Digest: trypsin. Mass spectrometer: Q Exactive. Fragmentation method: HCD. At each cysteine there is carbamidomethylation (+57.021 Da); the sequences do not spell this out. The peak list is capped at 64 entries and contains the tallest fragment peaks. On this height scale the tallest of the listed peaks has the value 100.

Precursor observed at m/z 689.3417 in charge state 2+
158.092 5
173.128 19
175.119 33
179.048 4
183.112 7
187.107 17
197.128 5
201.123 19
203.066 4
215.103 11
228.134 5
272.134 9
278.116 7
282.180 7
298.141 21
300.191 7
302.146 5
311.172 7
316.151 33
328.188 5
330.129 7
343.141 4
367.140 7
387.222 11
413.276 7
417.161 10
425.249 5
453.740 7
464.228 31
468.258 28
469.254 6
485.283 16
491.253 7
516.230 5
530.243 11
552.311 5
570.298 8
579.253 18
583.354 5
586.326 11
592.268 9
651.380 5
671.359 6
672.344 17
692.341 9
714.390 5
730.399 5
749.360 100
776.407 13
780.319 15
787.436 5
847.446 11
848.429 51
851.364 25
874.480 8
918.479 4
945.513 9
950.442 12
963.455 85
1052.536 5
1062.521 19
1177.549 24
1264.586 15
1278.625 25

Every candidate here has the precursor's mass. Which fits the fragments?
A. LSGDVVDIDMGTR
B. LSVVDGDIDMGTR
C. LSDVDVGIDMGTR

LSDVDVGIDMGTR, option C. Compare the matched b and y ions: 7 for A, 8 for B and 13 for C.

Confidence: highly likely, 90%
Marked peaks:
| m/z | ion |
|---|---|
| 175.119 | y1 |
| 464.228 | y4 |
| 579.253 | y5 |
| 692.341 | y6 |
| 749.360 | y7 |
| 848.429 | y8 |
| 963.455 | y9 |
| 1062.521 | y10 |
| 1177.549 | y11 |
| 1264.586 | y12 |
| 201.123 | b2 |
| 316.151 | b3 |
| 530.243 | b5 |
| 158.092 | y1-NH3 |
| 183.112 | b2-H2O |
| 298.141 | b3-H2O |
| 173.128 | a2 |
| 187.107 | internal DV-CO |
| 203.066 | internal SD |
| 215.103 | internal DV |
| 330.129 | internal DVD |
| 417.161 | internal SDVD |